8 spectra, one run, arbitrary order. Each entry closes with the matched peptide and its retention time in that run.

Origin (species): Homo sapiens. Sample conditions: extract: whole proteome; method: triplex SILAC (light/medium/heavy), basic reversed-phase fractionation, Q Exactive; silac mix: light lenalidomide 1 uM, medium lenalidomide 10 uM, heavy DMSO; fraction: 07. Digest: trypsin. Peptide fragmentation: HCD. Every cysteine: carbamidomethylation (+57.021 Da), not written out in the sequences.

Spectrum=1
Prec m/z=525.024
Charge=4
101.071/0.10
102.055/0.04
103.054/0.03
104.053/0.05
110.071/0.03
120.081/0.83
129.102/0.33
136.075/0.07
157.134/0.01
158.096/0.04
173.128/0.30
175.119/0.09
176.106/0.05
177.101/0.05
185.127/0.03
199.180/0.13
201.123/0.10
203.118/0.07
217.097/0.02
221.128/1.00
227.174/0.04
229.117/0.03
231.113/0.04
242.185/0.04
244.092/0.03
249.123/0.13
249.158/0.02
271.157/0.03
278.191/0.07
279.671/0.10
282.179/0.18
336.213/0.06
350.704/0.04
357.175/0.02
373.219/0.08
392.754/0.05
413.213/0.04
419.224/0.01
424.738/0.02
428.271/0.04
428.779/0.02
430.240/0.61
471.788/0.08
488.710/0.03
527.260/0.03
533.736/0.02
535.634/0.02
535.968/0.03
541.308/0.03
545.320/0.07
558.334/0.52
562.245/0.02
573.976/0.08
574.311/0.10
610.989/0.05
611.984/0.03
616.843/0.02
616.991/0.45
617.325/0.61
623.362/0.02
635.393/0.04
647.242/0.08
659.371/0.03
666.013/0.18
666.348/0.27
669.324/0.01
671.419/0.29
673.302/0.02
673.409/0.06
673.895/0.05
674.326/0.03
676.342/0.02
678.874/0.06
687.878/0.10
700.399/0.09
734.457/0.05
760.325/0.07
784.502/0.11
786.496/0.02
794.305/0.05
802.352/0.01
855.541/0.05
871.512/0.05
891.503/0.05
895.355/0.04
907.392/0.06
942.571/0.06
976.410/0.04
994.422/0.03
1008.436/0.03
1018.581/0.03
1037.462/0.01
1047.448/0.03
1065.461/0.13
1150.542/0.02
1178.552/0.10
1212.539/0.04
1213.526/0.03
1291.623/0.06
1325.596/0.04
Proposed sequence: TFEDRMDLFSALIKGPTR (99%)
Fragment assignments: 221.13 -> a2 | 120.08 -> imm(F) | 617.33 -> y16³⁺ M+1 | 430.24 -> y4 | 558.33 -> y5 | 616.99 -> y16³⁺ | 671.42 -> y6 | 666.35 -> y17³⁺ M+1 | 666.01 -> y17³⁺ | 249.12 -> b2 | 199.18 -> internal-LI-CO | 784.50 -> y7 | 279.67 -> y5²⁺ | 201.12 -> internal-DL-CO | 574.31 -> y15³⁺ M+1 | 175.12 -> y1 | 573.98 -> y15³⁺ | 471.79 -> y9²⁺ | 373.22 -> y3 | 545.32 -> y10²⁺ | 942.57 -> y9 | 336.21 -> y6²⁺ | 855.54 -> y8 | 392.75 -> y7²⁺ | 104.05 -> imm(M) | 231.11 -> b2-H2O | 102.06 -> imm(E) | 242.19 -> internal-IK | 428.27 -> y8²⁺ | 227.17 -> internal-LI | 895.36 -> b7 | 413.21 -> y4-NH3 | 229.12 -> internal-DL | 535.97 -> y14³⁺ M+1 | 1008.44 -> b8 | 185.13 -> internal-AL | 271.16 -> y5-NH3²⁺ | 541.31 -> y5-NH3 | 535.63 -> y14³⁺ | 157.13 -> internal-AL-CO
Retention time: 81.8 min

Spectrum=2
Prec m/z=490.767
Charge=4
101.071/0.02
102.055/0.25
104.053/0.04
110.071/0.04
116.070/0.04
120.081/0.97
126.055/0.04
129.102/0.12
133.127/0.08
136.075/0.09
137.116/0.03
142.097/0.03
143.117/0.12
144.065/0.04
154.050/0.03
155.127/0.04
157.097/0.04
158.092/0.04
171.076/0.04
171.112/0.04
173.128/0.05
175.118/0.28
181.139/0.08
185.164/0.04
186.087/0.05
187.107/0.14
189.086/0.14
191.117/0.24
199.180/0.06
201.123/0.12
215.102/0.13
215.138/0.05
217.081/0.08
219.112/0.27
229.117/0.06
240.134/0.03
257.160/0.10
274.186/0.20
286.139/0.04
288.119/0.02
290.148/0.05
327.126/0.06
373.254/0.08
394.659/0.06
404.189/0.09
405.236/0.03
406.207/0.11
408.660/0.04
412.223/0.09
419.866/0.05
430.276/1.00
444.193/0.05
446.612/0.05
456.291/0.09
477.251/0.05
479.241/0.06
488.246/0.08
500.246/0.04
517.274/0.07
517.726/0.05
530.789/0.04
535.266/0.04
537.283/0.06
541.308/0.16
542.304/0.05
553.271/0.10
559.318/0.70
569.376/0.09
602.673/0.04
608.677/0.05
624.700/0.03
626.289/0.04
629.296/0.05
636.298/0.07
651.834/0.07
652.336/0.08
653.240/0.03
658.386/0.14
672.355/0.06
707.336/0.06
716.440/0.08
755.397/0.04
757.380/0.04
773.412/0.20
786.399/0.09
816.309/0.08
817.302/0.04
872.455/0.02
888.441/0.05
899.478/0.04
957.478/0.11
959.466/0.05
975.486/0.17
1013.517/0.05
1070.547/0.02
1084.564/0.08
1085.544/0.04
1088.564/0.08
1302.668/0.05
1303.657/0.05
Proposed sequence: FAANINKESIVDVEGVVR (99%)
Fragment assignments: 430.28 -> y4 | 120.08 -> imm(F) | 559.32 -> y5 | 175.12 -> y1 | 219.11 -> b2 | 102.06 -> imm(E) | 191.12 -> a2 | 773.41 -> y7 | 274.19 -> y2 | 975.49 -> b9 | 541.31 -> y5-H2O | 189.09 -> internal-ES-CO | 187.11 -> internal-VD-CO | 658.39 -> y6 | 215.10 -> internal-VD | 129.10 -> internal-GV-CO | 201.12 -> internal-SI | 957.48 -> b9-H2O | 257.16 -> y2-NH3 | 404.19 -> b4 | 217.08 -> internal-ES | 373.25 -> y3 | 652.34 -> b12²⁺ M+1 | 1088.56 -> b10 | 488.25 -> b9²⁺ | 651.83 -> b12²⁺ | 517.27 -> b5 | 479.24 -> b9-H2O²⁺ | 229.12 -> internal-VE | 173.13 -> internal-SI-CO | 290.15 -> b3 | 186.09 -> internal-AN | 1302.67 -> b12 | 286.14 -> internal-VEG | 755.40 -> y7-H2O | 158.09 -> y1-NH3 | 500.25 -> b5-NH3 | 157.10 -> internal-GV | 757.38 -> b14-NH3²⁺
Retention time: 64.6 min

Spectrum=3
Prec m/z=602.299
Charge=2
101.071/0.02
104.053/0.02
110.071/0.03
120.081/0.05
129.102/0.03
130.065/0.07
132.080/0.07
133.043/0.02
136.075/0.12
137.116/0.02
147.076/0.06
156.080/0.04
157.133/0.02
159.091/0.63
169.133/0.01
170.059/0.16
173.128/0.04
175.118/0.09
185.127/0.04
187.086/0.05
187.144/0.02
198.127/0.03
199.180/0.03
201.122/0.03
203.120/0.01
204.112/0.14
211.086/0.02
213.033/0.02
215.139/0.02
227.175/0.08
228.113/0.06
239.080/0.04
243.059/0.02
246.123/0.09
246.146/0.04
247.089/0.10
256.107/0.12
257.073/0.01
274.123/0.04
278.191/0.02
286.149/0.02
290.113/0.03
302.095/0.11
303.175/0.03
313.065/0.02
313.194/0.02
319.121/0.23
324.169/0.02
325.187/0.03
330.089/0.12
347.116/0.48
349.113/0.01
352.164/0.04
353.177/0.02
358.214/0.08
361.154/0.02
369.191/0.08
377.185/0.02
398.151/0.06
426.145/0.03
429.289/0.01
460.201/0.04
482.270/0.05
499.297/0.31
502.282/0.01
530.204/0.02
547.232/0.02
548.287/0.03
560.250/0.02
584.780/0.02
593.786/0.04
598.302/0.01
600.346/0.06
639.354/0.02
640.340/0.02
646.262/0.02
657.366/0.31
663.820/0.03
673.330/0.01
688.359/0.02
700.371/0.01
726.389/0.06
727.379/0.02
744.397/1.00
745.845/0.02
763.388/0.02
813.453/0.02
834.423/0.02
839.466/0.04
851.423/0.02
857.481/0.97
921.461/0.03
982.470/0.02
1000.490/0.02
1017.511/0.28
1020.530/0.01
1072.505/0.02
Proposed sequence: WCISGTPVQR (99%)
Fragment assignments: 744.40 -> y7 | 857.48 -> y8 | 159.09 -> imm(W) | 347.12 -> b2 | 657.37 -> y6 | 499.30 -> y4 | 1017.51 -> y9 | 319.12 -> a2 | 175.12 -> y1 | 600.35 -> y5 | 726.39 -> y7-H2O | 482.27 -> y4-NH3 | 460.20 -> b3 | 839.47 -> y8-H2O | 593.79 -> precursor-NH3²⁺ | 274.12 -> internal-CI | 173.13 -> internal-IS-CO | 325.19 -> internal-PVQ | 201.12 -> internal-IS | 303.18 -> y2 | 286.15 -> y2-NH3 | 101.07 -> imm(Q) | 1000.49 -> y9-NH3 | 361.15 -> internal-CIS | 640.34 -> y6-NH3 | 639.35 -> y6-H2O | 547.23 -> b4 | 133.04 -> imm(C(cam))
Retention time: 47.3 min

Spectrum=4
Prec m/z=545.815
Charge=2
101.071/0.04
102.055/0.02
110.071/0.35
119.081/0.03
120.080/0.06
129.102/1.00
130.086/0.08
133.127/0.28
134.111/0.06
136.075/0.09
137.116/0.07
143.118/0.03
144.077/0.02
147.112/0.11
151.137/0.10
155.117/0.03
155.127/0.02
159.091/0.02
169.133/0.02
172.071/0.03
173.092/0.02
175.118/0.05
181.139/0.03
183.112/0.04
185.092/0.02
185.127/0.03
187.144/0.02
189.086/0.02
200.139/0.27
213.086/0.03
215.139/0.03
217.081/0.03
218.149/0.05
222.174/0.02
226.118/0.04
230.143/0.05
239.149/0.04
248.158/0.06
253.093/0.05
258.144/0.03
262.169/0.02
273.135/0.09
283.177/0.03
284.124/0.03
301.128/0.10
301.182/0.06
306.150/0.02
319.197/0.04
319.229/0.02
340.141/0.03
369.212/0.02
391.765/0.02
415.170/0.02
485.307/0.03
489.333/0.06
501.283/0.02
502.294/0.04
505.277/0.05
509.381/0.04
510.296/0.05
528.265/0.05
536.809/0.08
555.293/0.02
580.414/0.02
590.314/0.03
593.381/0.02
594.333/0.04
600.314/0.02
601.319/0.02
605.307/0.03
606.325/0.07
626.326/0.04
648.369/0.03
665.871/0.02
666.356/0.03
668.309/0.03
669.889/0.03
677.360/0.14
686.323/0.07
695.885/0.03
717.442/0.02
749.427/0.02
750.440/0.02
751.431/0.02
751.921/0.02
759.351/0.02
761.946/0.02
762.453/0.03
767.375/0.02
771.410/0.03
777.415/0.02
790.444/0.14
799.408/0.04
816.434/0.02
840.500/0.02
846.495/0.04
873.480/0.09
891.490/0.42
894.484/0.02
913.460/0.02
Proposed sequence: AKTLATWATK (99%)
Fragment assignments: 129.10 -> y1-H2O | 891.49 -> y8 | 200.14 -> b2 | 677.36 -> y6 | 790.44 -> y7 | 147.11 -> y1 | 873.48 -> y8-H2O | 536.81 -> precursor-H2O²⁺ | 130.09 -> y1-NH3 | 606.33 -> y5 | 248.16 -> y2 | 301.18 -> b3 | 505.28 -> y4 | 510.30 -> y9²⁺ | 319.20 -> y3 | 183.11 -> b2-NH3 | 485.31 -> b5 | 283.18 -> b3-H2O | 159.09 -> imm(W)
Retention time: 28.2 min

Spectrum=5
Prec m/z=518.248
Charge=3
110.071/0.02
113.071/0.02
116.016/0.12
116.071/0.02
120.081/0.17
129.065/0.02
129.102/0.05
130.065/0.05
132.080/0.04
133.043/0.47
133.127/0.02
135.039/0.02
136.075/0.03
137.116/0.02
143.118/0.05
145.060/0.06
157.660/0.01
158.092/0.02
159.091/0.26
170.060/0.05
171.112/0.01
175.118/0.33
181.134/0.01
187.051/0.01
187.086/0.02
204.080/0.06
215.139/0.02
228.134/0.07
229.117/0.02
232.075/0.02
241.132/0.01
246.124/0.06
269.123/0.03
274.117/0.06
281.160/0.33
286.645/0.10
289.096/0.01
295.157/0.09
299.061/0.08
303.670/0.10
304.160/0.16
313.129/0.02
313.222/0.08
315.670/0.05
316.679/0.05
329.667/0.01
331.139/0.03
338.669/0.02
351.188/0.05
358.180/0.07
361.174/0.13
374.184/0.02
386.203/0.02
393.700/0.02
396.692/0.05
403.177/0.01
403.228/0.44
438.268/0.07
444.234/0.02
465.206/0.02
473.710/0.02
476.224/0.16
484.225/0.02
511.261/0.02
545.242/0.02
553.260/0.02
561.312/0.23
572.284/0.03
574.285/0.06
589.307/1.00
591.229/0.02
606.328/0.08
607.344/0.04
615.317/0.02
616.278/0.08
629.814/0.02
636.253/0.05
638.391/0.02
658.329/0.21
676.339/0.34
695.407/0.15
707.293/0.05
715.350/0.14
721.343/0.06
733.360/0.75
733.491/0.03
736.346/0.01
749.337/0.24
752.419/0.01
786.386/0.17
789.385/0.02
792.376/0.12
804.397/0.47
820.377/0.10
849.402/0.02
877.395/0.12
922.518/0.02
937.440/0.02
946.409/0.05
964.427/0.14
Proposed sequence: FRDGLCAGSWVER (99%)
Fragment assignments: 589.31 -> b5 | 733.36 -> y6 | 804.40 -> y7 | 133.04 -> imm(C(cam)) | 403.23 -> y3 | 676.34 -> y5 | 175.12 -> y1 | 159.09 -> imm(W) | 749.34 -> b6 | 561.31 -> a5 | 658.33 -> y5-H2O | 786.39 -> y7-H2O | 120.08 -> imm(F) | 476.22 -> b4 | 304.16 -> y2 | 715.35 -> y6-H2O | 964.43 -> b9 | 877.40 -> b8 | 792.38 -> a7 | 286.65 -> b5-NH3²⁺ | 820.38 -> b7 | 295.16 -> b5²⁺ | 358.18 -> y6-H2O²⁺ | 204.08 -> internal-CA-CO | 274.12 -> internal-SW | 246.12 -> internal-SW-CO | 721.34 -> a6 | 145.06 -> internal-GS | 946.41 -> b9-H2O | 143.12 -> internal-GL-CO | 572.28 -> b5-NH3 | 331.14 -> internal-GSW | 386.20 -> y3-NH3 | 849.40 -> a8 | 338.67 -> y5²⁺ | 129.07 -> internal-AG | 473.71 -> b9-H2O²⁺ | 232.08 -> internal-CA | 313.13 -> internal-GSW-H2O | 158.09 -> y1-NH3 | 229.12 -> internal-VE | 393.70 -> y7-H2O²⁺ | 329.67 -> y5-H2O²⁺ | 171.11 -> internal-GL | 289.10 -> internal-CAG
Retention time: 49.4 min

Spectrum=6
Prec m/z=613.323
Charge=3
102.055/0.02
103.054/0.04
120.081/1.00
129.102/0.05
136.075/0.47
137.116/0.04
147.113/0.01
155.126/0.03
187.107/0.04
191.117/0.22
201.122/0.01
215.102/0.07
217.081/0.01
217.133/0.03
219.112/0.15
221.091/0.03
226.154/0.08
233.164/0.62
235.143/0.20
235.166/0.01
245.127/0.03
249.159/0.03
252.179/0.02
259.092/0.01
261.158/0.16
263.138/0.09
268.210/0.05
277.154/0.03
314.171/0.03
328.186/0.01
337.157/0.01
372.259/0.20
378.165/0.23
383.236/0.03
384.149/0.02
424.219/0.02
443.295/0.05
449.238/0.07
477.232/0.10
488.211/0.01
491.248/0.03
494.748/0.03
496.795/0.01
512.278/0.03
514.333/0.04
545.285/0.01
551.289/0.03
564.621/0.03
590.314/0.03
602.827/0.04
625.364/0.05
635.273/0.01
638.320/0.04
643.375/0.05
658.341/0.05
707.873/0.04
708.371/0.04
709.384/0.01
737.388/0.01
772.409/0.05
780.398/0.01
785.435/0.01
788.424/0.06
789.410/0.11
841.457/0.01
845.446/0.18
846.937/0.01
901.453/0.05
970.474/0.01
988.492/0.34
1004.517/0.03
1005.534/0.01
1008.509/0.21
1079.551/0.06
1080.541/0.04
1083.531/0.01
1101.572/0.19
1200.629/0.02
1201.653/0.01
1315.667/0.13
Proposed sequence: FIYVDVISEEEAAPKK (99%)
Fragment assignments: 120.08 -> imm(F) | 233.16 -> a2 | 136.08 -> imm(Y) | 988.49 -> y9 | 378.17 -> internal-YVD | 235.14 -> internal-YV-CO | 372.26 -> y3 | 1101.57 -> y10 | 261.16 -> b2 | 1315.67 -> y12 | 789.41 -> y14²⁺ | 477.23 -> internal-YVDV | 263.14 -> internal-YV | 226.15 -> internal-PK | 215.10 -> internal-VD | 658.34 -> y12²⁺ | 129.10 -> y1-H2O | 901.45 -> y8 | 625.36 -> y6-H2O | 772.41 -> y7 | 443.30 -> y4 | 643.38 -> y6 | 187.11 -> internal-VD-CO | 638.32 -> b5 | 708.37 -> y13²⁺ M+1 | 707.87 -> y13²⁺ | 514.33 -> y5 | 314.17 -> internal-VDV | 491.25 -> internal-IYVD | 277.15 -> internal-IY | 551.29 -> y10²⁺ | 494.75 -> y9²⁺ | 249.16 -> y5-NH3²⁺ | 102.06 -> imm(E) | 1200.63 -> y11 | 424.22 -> b3 | 970.47 -> y9-H2O | 328.19 -> internal-DVI | 737.39 -> b6 | 259.09 -> internal-EE | 147.11 -> y1 | 217.08 -> internal-SE | 780.40 -> y14-H2O²⁺ | 201.12 -> internal-IS | 709.38 -> a6
Retention time: 64.0 min

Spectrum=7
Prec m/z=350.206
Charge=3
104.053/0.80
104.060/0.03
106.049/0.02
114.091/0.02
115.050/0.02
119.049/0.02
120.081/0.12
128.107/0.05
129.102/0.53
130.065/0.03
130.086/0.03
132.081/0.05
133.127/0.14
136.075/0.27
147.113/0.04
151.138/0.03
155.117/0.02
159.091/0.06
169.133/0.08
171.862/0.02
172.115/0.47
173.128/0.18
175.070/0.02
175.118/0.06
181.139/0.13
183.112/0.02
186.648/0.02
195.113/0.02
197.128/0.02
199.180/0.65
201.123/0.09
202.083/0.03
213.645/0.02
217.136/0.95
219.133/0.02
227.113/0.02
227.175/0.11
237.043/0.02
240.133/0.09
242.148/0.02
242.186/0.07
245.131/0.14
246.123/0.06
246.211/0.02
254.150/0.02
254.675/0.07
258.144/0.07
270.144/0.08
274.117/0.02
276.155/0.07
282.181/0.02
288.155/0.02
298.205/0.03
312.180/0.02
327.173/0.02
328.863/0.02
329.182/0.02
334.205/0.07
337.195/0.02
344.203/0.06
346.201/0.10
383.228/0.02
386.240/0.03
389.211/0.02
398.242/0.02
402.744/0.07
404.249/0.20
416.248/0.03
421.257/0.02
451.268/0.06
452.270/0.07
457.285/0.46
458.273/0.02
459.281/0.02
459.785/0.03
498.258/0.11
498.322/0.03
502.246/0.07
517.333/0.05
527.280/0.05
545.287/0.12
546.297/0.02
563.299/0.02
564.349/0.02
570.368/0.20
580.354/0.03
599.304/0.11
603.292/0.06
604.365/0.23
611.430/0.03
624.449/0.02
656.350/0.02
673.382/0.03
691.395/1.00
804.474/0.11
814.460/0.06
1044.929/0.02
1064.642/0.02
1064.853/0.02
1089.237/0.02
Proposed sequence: MLISSIKEK (99%)
Fragment assignments: 691.40 -> y6 | 217.14 -> a2 | 104.05 -> imm(M) | 199.18 -> internal-LI-CO | 129.10 -> y1-H2O | 604.37 -> y5 | 404.25 -> y3 | 173.13 -> internal-IS-CO | 245.13 -> b2 | 804.47 -> y7 | 227.18 -> internal-LI | 346.20 -> y6²⁺ | 201.12 -> internal-IS | 270.14 -> internal-ISS-H2O | 242.19 -> internal-IK | 402.74 -> y7²⁺ | 276.16 -> y2 | 258.14 -> y2-H2O | 344.20 -> precursor-H2O³⁺ | 517.33 -> y4 | 147.11 -> y1 | 416.25 -> internal-SSIK | 673.38 -> y6-H2O | 130.09 -> y1-NH3 | 386.24 -> y3-H2O | 183.11 -> internal-IS-H2O | 459.28 -> y8²⁺ | 337.20 -> y6-H2O²⁺ | 175.07 -> internal-SS | 288.16 -> internal-ISS
Retention time: 30.8 min

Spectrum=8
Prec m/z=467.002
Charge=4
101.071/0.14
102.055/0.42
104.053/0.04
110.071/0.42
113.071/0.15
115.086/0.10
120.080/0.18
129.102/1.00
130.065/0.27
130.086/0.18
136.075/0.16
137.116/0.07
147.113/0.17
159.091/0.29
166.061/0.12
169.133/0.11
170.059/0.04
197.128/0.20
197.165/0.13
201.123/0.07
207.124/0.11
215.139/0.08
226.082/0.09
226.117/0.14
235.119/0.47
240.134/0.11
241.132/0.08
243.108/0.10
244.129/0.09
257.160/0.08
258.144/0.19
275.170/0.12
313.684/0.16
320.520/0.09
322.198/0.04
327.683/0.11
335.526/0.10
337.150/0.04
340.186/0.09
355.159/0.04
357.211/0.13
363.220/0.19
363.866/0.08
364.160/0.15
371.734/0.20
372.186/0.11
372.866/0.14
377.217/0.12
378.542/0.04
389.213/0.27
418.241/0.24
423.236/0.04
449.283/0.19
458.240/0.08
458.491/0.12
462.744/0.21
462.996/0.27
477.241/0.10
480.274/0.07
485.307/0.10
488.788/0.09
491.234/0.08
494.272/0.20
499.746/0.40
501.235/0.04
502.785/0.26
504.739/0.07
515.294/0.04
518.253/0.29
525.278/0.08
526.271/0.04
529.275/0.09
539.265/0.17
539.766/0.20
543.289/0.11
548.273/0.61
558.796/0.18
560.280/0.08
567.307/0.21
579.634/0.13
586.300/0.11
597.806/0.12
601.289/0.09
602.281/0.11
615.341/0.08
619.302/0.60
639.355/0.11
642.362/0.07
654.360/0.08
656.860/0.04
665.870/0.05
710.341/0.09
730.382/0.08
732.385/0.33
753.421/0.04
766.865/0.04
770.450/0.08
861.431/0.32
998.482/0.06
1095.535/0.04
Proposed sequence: KLDKWVPHELTENQK (99%)
Fragment assignments: 129.10 -> y1-H2O | 548.27 -> y9²⁺ | 619.30 -> y5 | 235.12 -> internal-PH | 102.06 -> imm(E) | 110.07 -> imm(H) | 499.75 -> y8²⁺ | 732.39 -> y6 | 861.43 -> y7 | 159.09 -> imm(W) | 518.25 -> y4 | 389.21 -> y3 | 463.00 -> precursor-NH3⁴⁺ M+1 | 502.79 -> b8²⁺ | 462.74 -> precursor-NH3⁴⁺ | 567.31 -> b9²⁺ | 539.77 -> y9-H2O²⁺ M+1 | 197.13 -> internal-VP | 494.27 -> b8-NH3²⁺ | 258.14 -> y2-NH3 | 130.09 -> y1-NH3 | 558.80 -> b9-NH3²⁺ | 147.11 -> y1 | 539.27 -> y9-H2O²⁺ | 364.16 -> internal-PHE | 101.07 -> imm(Q) | 357.21 -> b3 | 579.63 -> y14³⁺ | 275.17 -> y2 | 377.22 -> b6-NH3²⁺ | 597.81 -> y10²⁺ | 602.28 -> y5-NH3 | 207.12 -> internal-PH-CO | 327.68 -> b5-NH3²⁺ | 543.29 -> internal-LDKW | 169.13 -> internal-VP-CO | 372.19 -> y3-NH3 | 477.24 -> internal-PHEL | 243.11 -> internal-NQ | 485.31 -> b4 | 335.53 -> b8³⁺ | 601.29 -> y5-H2O | 340.19 -> b3-NH3 | 244.13 -> internal-DK | 529.28 -> internal-DKWV | 615.34 -> b10-NH3²⁺ | 654.36 -> b5-NH3 | 491.23 -> y8-NH3²⁺ | 770.45 -> b6 | 215.14 -> internal-LT | 730.38 -> b12-NH3²⁺ | 257.16 -> y2-H2O | 998.48 -> y8 | 753.42 -> b6-NH3 | 1095.54 -> y9 | 378.54 -> b9³⁺
Retention time: 37.5 min